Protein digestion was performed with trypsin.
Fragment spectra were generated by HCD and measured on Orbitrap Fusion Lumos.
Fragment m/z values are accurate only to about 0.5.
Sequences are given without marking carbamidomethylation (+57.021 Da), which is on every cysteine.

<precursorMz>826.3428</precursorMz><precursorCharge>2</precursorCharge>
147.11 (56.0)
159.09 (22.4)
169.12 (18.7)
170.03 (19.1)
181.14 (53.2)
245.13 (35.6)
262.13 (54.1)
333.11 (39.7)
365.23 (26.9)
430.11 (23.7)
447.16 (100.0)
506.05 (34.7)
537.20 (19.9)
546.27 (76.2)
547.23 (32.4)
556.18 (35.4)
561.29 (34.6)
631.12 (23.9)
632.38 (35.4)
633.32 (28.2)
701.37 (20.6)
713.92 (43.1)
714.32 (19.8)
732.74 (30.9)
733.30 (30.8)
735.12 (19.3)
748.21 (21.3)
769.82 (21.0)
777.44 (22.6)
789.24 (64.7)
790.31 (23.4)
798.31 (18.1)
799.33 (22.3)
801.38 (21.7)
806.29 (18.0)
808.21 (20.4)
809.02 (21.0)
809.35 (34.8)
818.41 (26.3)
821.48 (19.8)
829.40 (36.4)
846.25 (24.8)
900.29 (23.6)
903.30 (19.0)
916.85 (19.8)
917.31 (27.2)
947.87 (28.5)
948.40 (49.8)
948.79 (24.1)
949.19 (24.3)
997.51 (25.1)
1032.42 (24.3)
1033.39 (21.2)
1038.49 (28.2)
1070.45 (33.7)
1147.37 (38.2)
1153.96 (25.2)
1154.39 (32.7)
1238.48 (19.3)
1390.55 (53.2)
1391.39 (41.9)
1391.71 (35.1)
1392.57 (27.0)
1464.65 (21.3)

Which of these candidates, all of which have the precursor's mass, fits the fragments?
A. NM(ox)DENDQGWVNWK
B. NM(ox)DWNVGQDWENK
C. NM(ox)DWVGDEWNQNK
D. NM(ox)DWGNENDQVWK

NM(ox)DENDQGWVNWK, choice A. Matches (b and y ions) = 13 for A, 5 for B, 6 for C and 7 for D.

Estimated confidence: firm
Peak annotations: y1 (147.11), imm W (159.09), b2 (262.13), y2 (333.11), y3-NH3 (430.11), y3 (447.16), b4 (506.05), y4 (546.27), y4 isotope (547.23), y5-H2O (714.32), b6 (735.12), y12^2 (769.82), y6 (789.24), y6 isotope (790.31), b7-NH3 (846.25), y7-NH3 (900.29), b8-NH3 (903.30), y7 (917.31), y8 (1032.42), y11 (1390.55), y11 isotope (1391.39)